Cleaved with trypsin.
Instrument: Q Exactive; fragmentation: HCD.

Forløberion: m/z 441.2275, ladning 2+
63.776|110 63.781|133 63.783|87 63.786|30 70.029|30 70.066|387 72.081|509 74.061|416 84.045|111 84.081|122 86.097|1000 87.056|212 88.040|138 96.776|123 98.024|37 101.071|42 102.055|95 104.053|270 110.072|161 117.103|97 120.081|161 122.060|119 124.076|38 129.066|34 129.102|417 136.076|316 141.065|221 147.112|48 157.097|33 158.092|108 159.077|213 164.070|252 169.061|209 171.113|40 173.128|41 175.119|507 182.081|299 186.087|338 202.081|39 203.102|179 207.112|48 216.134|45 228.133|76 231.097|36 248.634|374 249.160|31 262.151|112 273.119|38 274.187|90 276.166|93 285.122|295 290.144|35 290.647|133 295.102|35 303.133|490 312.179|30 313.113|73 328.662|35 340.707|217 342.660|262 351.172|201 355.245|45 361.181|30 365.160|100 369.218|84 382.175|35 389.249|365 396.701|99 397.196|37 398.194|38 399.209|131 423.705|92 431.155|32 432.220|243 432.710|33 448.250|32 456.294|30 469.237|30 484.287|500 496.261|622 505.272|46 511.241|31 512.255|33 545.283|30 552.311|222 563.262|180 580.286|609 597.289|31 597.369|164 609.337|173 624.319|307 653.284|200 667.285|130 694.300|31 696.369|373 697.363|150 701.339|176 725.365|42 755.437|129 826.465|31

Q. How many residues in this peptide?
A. The peptide is 8 residues long.

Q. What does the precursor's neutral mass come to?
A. 880.440 Da = 2 × (m/z − 1.00728).

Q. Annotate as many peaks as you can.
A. 86.097 = imm L/I, 175.119 = y_1, 74.061 = imm T, 696.369 = y_6, 389.249 = y_3, 186.087 = b_2, 136.076 = imm Y, 432.220 = parent-H2O^2+, 552.311 = y_4, 87.056 = imm N, 169.061 = b_2-NH3, 609.337 = y_5, 158.092 = a_2, 396.701 = y_7-H2O^2+, 276.166 = y_2, 313.113 = b_4-NH3, 273.119 = b_3, 397.196 = y_7-NH3^2+, 432.710 = parent-NH3^2+

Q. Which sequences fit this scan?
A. ANSGYLTR
Confidence in the match: near certain, 99%

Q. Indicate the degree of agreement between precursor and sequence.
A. The m/z calculates to 441.2274, so the error is +0.2 ppm.

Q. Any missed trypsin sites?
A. Zero.

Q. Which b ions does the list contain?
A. b2 and b3.

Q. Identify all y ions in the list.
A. y1, y2, y3, y4, y5 and y6.